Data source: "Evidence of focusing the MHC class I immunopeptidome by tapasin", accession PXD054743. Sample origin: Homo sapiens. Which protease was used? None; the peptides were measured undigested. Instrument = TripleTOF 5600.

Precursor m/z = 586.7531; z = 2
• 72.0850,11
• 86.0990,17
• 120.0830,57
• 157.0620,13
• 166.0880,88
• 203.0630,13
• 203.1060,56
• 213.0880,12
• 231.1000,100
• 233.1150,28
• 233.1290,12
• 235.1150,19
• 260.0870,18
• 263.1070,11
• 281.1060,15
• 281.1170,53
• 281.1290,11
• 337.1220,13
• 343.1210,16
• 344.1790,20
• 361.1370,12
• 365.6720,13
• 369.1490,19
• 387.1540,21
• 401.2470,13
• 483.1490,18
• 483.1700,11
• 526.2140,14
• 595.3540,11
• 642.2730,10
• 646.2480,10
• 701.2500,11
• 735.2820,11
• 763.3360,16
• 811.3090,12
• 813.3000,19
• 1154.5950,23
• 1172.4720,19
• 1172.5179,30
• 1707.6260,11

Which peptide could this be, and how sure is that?
TEISSETGSDF (99%)

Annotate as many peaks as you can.
166.0880 -> y1 +F | 281.1170 -> y2 +D | 526.2140 -> y5 +TGS | 231.1000 -> b2 +TE | 344.1790 -> b3 +I | 263.1070 -> y2-H2O | 811.3090 -> y8-H2O | 213.0880 -> b2-H2O | 203.1060 -> a2 | 361.1370 -> int. TGSD | 86.0990 -> L/I immonium | 120.0830 -> F immonium